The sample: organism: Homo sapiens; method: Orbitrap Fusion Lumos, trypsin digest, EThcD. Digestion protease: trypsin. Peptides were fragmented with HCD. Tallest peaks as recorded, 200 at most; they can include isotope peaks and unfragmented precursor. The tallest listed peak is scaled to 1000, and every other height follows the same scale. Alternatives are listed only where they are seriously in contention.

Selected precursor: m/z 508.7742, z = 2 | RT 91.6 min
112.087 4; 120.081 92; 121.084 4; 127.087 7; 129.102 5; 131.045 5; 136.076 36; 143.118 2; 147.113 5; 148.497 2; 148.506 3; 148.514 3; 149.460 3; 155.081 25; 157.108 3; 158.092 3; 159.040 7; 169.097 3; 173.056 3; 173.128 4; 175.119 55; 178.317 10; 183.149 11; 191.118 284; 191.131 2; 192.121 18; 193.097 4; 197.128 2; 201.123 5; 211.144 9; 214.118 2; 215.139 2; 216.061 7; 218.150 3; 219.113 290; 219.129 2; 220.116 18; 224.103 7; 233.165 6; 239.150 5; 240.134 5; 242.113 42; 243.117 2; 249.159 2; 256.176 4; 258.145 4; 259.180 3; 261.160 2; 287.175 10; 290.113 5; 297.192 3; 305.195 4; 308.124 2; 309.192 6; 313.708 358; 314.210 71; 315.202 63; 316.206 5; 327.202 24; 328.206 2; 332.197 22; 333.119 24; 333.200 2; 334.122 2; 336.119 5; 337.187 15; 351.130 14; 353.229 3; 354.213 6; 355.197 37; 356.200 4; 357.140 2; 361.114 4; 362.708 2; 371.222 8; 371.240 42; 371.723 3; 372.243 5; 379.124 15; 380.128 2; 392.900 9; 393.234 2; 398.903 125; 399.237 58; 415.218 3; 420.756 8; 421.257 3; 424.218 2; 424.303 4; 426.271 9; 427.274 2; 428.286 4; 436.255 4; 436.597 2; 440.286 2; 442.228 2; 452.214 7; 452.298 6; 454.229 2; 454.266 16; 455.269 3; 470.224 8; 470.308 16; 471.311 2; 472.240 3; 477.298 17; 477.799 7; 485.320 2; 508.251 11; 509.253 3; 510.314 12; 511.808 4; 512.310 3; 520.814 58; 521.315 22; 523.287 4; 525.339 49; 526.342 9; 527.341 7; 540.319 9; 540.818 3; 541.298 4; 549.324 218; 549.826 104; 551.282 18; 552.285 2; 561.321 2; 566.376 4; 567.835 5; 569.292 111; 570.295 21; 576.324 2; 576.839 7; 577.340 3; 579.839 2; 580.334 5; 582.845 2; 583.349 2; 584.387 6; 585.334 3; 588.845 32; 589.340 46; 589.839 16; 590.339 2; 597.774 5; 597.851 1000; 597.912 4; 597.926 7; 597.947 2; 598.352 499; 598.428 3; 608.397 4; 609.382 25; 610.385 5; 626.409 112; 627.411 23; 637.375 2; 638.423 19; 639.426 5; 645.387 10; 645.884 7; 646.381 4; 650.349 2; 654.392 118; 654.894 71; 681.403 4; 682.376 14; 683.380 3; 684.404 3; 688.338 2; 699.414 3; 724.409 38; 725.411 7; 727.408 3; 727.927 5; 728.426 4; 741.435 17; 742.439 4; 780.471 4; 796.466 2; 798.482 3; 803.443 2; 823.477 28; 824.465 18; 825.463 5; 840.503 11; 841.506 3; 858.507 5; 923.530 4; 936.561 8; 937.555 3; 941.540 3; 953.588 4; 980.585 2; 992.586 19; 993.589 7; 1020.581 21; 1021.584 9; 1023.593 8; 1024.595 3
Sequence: [+43.0058]-DGYIPLPAK
How sure: 0.30
Runners-up: n/a
Neutral mass: 1015.534 Da
Matched peaks:
129.102 y1-H2O
131.045 a1
136.076 immonium Y
147.113 y1
159.040 b1
201.123 y2-NH3
216.061 b2
218.150 y2
297.192 y3-H2O
315.202 y3
316.206 y3 iso1
351.130 a3
361.114 b3-H2O
379.124 b3
380.128 b3 iso1
428.286 y4
525.339 y5
526.342 y5 iso1
638.423 y6
639.426 y6 iso1
858.507 y8